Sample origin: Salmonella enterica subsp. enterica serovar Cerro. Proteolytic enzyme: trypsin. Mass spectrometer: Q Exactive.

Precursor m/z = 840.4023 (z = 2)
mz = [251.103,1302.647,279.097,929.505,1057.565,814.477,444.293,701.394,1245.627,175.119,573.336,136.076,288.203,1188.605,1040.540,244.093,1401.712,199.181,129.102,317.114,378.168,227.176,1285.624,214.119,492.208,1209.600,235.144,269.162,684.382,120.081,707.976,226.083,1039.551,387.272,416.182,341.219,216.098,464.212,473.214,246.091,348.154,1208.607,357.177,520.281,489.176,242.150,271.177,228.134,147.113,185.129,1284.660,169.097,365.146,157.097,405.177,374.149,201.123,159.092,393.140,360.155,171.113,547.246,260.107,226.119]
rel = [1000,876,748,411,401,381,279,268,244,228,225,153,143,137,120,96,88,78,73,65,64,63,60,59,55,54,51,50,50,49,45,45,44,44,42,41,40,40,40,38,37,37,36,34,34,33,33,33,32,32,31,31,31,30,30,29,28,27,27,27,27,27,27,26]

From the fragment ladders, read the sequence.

Converting the precursor at m/z 840.4023 (2+) to neutral mass gives 1678.790 Da.

y ions, from the C-terminus, starting at water plus a proton (19.018):
y1 175.119: +156.101 = R
y2 288.203: +113.084 = L/I
y3 387.272: +99.069 = V
y4 444.293: +57.021 = G
y5 573.336: +129.043 = E
y6 701.394: +128.058 = Q
y7 814.477: +113.083 = L/I
y8 929.505: +115.028 = D
y9 1057.565: +128.060 = Q
y10 1188.605: +131.040 = M
y11 1245.627: +57.022 = G
y12 1302.647: +57.020 = G
y13 1401.712: +99.065 = V
From the last y ion to the whole peptide (MH+): 278.09 = a mass that would fit D + Y, or M + M(+15.99)

Here is the b series, read from the N-terminus and starting from a proton (1.007):
b2 279.097: +278.090 = a mass that would fit D + Y, or F + M, or M + M(+15.99)
b3 378.168: +99.071 = V
b? 492.208: +114.040 = maybe N, or G + G

So far the sequence reads [278.090]VGGMQDLQEGVLR, with masses in place of the unread parts. Any L could be I.

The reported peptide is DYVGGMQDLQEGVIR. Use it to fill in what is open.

278.090 Da is DY, whose residues add up to 278.090.
The whole peptide comes to 1678.798 Da, against 1678.790 measured.

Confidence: 0.90
Identified fragments: 129.102 int VG-CO | 136.076 immonium Y | 157.097 int VG | 175.119 y1 | 214.119 int VGG | 216.098 int QD-CO | 242.150 int LQ | 244.093 int QD | 246.091 int GGM | 251.103 a2 | 260.107 int MQ | 271.177 y2-NH3 | 279.097 b2 | 288.203 y2 | 357.177 int QDL | 360.155 b3-H2O | 374.149 int GGMQ | 378.168 b3 | 387.272 y3 | 444.293 y4 | 464.212 a5 | 492.208 b5 | 520.281 y9-H2O^2 | 573.336 y5 | 701.394 y6 | 814.477 y7 | 929.505 y8 | 1039.551 y9-H2O | 1040.540 y9-NH3 | 1057.565 y9 | 1188.605 y10 | 1245.627 y11 | 1285.624 y12-NH3 | 1302.647 y12 | 1401.712 y13